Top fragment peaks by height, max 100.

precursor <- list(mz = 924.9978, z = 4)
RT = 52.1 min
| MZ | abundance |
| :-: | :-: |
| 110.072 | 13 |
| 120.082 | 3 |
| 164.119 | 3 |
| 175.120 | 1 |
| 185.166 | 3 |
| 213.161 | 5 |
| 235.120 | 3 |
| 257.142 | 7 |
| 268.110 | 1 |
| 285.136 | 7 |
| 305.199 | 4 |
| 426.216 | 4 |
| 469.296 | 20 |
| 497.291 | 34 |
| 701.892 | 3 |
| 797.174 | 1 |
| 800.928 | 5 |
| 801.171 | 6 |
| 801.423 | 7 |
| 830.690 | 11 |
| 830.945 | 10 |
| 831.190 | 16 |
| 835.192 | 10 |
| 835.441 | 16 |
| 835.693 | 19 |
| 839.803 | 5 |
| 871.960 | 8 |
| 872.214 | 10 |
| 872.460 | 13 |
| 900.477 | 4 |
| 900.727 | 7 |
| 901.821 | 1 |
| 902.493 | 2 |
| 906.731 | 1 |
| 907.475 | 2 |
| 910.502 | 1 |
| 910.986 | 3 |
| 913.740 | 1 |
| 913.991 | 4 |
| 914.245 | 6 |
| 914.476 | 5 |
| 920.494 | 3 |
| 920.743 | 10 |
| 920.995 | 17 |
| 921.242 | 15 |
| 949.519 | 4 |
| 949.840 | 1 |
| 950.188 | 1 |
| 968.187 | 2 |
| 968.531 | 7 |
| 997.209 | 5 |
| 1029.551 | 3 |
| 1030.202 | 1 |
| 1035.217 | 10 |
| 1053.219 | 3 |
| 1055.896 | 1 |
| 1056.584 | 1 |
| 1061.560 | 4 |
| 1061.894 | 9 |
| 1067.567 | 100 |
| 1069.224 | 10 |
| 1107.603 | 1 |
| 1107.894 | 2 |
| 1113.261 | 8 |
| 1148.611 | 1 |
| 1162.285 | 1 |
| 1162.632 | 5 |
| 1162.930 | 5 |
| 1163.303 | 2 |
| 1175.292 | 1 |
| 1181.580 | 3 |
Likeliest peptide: VLFHPNSGAAGEFGALQTVRLERYKAFYITGGAR, probability 0.90
Calculated mass: 3695.9325 Da; Mass error: +8.0 ppm; Intensity explained: 68%; Bonds covered: 11 of 33; Species: Homo sapiens; Neutral mass: 3695.962 Da; Order not fixed by the main ion series: V1-L2, G8-A10, G11-E12, F13-E22, R23-T30, G31-A33
Ion assignments: {"110.072": "immonium H", "120.082": "immonium F", "175.120": "y1", "185.166": "a2", "213.161": "b2", "235.120": "int. HP", "257.142": "int. FH-CO", "285.136": "int. FH", "469.296": "a4", "497.291": "b4", "701.892": "y12++", "835.192": "y31++++", "835.441": "y31++++ 13C", "835.693": "y31++++ 13C2", "839.803": "y22+++", "871.960": "y32++++", "872.214": "y32++++ 13C", "872.460": "y32++++ 13C2", "901.821": "y24+++", "920.494": "parent-H2O++++", "920.743": "parent-NH3++++", "920.995": "parent-NH3++++ 13C", "921.242": "parent-NH3++++ 13C2", "968.187": "y27+++", "997.209": "y28+++", "1035.217": "y29+++", "1056.584": "y18-NH3++", "1067.567": "y30+++", "1113.261": "b30+++", "1162.285": "y32+++"}

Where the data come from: Biological source: Homo sapiens. The protease used was trypsin. Ions fragmented via HCD.